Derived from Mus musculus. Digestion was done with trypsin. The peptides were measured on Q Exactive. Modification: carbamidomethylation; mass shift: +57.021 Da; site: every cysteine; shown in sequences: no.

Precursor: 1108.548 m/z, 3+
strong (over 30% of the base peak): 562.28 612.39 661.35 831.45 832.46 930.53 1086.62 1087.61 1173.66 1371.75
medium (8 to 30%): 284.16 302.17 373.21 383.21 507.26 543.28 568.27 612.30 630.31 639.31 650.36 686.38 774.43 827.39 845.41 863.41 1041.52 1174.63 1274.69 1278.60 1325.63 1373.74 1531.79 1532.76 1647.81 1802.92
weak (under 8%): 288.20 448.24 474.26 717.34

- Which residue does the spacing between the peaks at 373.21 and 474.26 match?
  The separation is 101.05, consistent with threonine (T) at residue mass 101.05.

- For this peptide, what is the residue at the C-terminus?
  R = arginine.

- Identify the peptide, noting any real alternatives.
  STLATSSSQPVWLTAM[+15.9949]DCPTSGVVGLVNCLR (99%)

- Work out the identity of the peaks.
  284.16 b3-H2O, 288.20 y2, 302.17 b3, 373.21 b4, 383.21 internal PVW, 448.24 y3, 474.26 b5, 543.28 b6-H2O, 562.28 y4, 630.31 b7-H2O, 661.35 y5, 686.38 y13++, 717.34 b8-H2O, 774.43 y6, 831.45 y7, 845.41 b9-H2O, 863.41 b9, 930.53 y8, 1041.52 b11-H2O, 1086.62 y10, 1173.66 y11, 1274.69 y12, 1371.75 y13, 1531.79 y14